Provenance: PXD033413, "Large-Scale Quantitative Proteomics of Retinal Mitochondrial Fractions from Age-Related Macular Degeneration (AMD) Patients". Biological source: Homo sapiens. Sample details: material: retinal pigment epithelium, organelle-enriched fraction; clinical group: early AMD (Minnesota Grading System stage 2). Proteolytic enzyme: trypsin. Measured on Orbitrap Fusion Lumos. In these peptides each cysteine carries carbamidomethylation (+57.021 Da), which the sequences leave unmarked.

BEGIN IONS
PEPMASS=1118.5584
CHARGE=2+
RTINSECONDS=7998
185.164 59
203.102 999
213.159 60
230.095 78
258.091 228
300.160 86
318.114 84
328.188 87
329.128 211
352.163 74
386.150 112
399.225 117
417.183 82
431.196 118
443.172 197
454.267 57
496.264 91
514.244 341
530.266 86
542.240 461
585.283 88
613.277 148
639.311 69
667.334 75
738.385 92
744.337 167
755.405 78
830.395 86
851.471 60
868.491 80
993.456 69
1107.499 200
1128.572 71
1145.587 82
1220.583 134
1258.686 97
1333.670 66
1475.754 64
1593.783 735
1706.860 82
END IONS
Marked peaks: y4 (496.26); y6 (667.33); y7 (830.40); y8 (993.46); y9 (1107.50); y10 (1220.58); y11 (1333.67); y13 (1593.78); y14 (1706.86); b2 (213.16); b3 (328.19); b4 (399.23); b5 (530.27); a2 (185.16); internal-DAM (318.11); internal-LDAM (431.20)
ID: VLDAMLPYLINYYGNPHSR
Estimated probability: 99%
PTMs: none; Formula: C103H154N26O28S; Theoretical neutral mass: 2235.1147 Da; Share of listed intensity explained: 35%; Bond coverage: 12 of 18; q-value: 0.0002; From protein: Cysteine desulfurase (NFS1, Q9Y697); Position in protein: 73-91; Species: Homo sapiens; Order taken from the database: V1-L2, P7-Y8, G14-N15, P16-R19